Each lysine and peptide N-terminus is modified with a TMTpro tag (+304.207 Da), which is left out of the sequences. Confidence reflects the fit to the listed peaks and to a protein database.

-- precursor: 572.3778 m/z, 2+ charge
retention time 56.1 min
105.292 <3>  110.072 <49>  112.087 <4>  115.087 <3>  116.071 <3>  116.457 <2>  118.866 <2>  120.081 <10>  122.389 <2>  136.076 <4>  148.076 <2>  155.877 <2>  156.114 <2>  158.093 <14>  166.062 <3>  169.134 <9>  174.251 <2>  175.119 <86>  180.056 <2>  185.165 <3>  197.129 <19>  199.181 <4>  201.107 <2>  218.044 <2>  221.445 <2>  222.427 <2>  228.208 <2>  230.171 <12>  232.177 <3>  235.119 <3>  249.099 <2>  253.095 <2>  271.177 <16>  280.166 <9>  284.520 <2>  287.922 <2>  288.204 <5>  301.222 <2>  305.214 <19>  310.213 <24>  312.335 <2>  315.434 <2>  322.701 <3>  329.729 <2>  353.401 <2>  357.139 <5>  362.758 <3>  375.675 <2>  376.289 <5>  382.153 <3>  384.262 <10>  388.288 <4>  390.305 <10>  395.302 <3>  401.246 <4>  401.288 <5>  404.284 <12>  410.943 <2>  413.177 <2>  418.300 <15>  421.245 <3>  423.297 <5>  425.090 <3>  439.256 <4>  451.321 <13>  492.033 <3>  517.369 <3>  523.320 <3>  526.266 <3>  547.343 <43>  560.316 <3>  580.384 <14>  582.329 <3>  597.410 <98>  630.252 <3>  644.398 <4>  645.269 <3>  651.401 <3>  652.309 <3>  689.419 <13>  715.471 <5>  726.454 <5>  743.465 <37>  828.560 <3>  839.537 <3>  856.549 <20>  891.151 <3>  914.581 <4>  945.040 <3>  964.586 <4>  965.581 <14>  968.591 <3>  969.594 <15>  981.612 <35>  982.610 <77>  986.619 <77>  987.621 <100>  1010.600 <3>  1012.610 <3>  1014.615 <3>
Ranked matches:
- IEPVLIR, probability 50%
- LEPVLLR, probability 50%
The I/L forms fit the peaks equally well.
Neutral mass: 1142.741 Da
Fragment matches, assuming the first: 175.119 is y1 | 288.204 is y2 | 401.288 is y3 | 597.410 is y5 | 726.454 is y6 | 418.300 is b1 | 547.343 is b2 | 644.398 is b3 | 743.465 is b4 | 856.549 is b5 | 158.093 is y1-NH3 | 271.177 is y2-NH3 | 384.262 is y3-NH3 | 580.384 is y5-NH3 | 390.305 is a1 | 715.471 is a4 | 828.560 is a5 | 310.213 is PVL internal | 423.297 is PVLI internal | 439.256 is EPVL internal | 112.087 is Imm-R-NH3 | 305.214 is intact tag

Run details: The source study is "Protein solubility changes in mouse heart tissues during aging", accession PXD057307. The specimen is from Mus musculus. Sample conditions: material: heart tissue; fraction: 40. The proteins underwent trypsin digestion. Precursors were fragmented using HCD; instrument: Q Exactive HF.